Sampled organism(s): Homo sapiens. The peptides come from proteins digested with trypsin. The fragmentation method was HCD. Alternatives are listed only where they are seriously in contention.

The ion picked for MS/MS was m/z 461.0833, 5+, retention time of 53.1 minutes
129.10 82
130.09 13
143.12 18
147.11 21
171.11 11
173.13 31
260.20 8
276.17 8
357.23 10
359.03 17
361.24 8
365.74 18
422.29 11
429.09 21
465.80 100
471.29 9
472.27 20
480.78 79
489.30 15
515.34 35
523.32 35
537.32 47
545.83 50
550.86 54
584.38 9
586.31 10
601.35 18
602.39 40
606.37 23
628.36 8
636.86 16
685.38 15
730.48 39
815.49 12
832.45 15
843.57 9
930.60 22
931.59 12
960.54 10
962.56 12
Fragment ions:
129.10 y1-H2O
130.09 y1-NH3
143.12 int AV-CO
147.11 y1
171.11 int AV
260.20 y2
276.17 b2
357.23 b3-H2O
361.24 y3
365.74 y6++
422.29 y7++
465.80 y8++
471.29 b4-NH3
472.27 b8-NH3++
480.78 b8++
489.30 y4
515.34 y9++
537.32 b9++
550.86 y10++
584.38 y5-H2O
601.35 b10++
602.39 y5
606.37 y11-NH3++
628.36 b11-NH3++
636.86 b11++
730.48 y6
843.57 y7
930.60 y8
960.54 b8
962.56 b17-NH3++
Peptide: KFVLMRANIQAVSLKIQTLK - 0.99
PTMs: none; Calculated mass: 2300.3766 Da; Precursor error: +1.5 ppm; Matched intensity: 78%; Species: Homo sapiens; Measured neutral mass: 2300.380 Da